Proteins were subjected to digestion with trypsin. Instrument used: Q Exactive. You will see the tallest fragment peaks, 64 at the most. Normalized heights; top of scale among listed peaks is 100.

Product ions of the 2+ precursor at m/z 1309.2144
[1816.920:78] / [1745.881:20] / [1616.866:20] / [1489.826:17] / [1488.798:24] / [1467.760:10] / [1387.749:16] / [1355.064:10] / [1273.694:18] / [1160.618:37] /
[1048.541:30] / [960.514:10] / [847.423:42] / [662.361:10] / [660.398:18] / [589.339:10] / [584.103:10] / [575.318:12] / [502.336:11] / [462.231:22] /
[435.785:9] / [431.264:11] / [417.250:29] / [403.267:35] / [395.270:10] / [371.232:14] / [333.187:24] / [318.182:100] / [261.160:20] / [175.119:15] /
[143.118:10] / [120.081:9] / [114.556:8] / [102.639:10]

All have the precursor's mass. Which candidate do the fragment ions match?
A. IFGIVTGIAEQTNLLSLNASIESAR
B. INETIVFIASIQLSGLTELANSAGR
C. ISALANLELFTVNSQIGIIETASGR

A - IFGIVTGIAEQTNLLSLNASIESAR.

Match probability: 99%
Marked peaks: imm. F at 120.081; y1 at 175.119; b2 at 261.160; b3 at 318.182; y3 at 333.187; a4 at 403.267; FGIV internal at 417.250; b4 at 431.264; y4 at 462.231; y5 at 575.318; y8 at 847.423; y9 at 960.514; y11 at 1160.618; y12 at 1273.694; y13 at 1387.749; y14 at 1488.798; y15 at 1616.866; y16 at 1745.881; y17 at 1816.920